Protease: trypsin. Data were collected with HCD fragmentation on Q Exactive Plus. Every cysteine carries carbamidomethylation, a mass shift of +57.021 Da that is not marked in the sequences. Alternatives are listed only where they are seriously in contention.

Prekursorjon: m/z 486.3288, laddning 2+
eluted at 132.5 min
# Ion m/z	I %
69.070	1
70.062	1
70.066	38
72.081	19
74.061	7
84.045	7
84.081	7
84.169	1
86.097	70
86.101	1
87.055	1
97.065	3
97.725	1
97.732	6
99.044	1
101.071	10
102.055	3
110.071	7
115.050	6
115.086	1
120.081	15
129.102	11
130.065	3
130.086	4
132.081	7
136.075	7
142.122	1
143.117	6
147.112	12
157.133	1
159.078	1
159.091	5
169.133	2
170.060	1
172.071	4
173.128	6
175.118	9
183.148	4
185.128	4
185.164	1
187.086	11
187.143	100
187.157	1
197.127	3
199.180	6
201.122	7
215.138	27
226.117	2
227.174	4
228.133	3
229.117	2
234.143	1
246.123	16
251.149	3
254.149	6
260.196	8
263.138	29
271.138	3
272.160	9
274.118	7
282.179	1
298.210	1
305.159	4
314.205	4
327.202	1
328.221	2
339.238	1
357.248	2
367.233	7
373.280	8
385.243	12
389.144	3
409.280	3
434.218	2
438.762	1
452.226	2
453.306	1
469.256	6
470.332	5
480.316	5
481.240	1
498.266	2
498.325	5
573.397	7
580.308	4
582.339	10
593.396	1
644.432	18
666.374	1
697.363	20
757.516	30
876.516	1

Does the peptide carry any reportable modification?
No, nothing to report.

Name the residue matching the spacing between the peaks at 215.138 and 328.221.
The residue matching the gap of 113.083 is leucine or isoleucine (L/I), residue mass 113.084.

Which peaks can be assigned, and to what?
147.11 = y1 +K, 260.20 = y2 +L, 373.28 = y3 +L, 573.40 = y5 +SI, 644.43 = y6 +A, 757.52 = y7 +L, 215.14 = b2 +TL, 328.22 = b3 +L, 129.10 = y1-H2O, 130.09 = y1-NH3, 314.21 = y6-NH3^2+, 197.13 = b2-H2O, 74.06 = a1, 187.14 = a2, 157.13 = int. LA-CO, 159.08 = int. AS, 173.13 = int. SI-CO, 185.13 = int. LA, 199.18 = int. LL-CO, 201.12 = int. SI, 227.17 = int. LL, 254.15 = int. LAS-H2O, 272.16 = int. LAS, 298.21 = int. LLA, 385.24 = int. LLAS, 84.08 = imm K-NH3, 86.10 = imm L/I

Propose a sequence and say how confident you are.
1) TLLASILLK | near certain, 99%